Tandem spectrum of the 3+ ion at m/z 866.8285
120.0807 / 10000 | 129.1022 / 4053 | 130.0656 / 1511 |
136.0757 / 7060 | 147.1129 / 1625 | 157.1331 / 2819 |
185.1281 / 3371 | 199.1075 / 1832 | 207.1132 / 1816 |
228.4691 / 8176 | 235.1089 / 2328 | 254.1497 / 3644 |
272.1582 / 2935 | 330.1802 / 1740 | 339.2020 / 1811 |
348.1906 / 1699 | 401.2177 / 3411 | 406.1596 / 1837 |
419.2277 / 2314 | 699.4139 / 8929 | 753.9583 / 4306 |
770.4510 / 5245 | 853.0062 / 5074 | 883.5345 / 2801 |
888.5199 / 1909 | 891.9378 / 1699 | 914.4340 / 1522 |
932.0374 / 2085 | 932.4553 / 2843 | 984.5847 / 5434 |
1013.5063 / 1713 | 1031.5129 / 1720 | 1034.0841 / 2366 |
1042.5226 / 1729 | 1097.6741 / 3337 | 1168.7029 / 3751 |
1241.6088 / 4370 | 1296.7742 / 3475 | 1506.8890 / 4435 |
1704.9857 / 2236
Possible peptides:
- ALSFLGFSAPTPIQALTLAPAIRDK, probability 0.99
Chemical formula: C121H196N30O33 | Precursor mass error: +2.1 ppm | Explained intensity: 75% | Bonds covered: 16 of 24 | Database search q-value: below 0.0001 | Protein: ATP-dependent RNA helicase DDX24 (DDX24, Q9GZR7) | Protein positions: 206-230 | Organism: Homo sapiens | Stretches of unproven order: A1-L2, G6-F7, P10-T11, P12-I13, P20-D24
Identified fragments: F immonium (120.0807); y1-H2O (129.1022); y1 (147.1129); a2 (157.1331); b2 (185.1281); int(PT) (199.1075); int(SF-CO) (207.1132); int(SF) (235.1089); b3-H2O (254.1497); b3 (272.1582); int(LSF-H2O) (330.1802); int(PIQ) (339.2020); int(LSF) (348.1906); b4-H2O (401.2177); b4 (419.2277); y6 (699.4139); y14++ (753.9583); y7 (770.4510); y16++ (853.0062); y8 (883.5345); y17++ (888.5199); y18++ (932.0374); y9 (984.5847); y20++ (1034.0841); y10 (1097.6741); y11 (1168.7029); y12 (1296.7742); y14 (1506.8890); y16 (1704.9857)

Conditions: organism=Homo sapiens. Sample conditions: strain: HEK-293T; material: nuclear extract; extract: mNeonGreen-Trap immunoprecipitation. enzyme=trypsin. Instrument: Orbitrap Exploris 480 (fragmentation by HCD).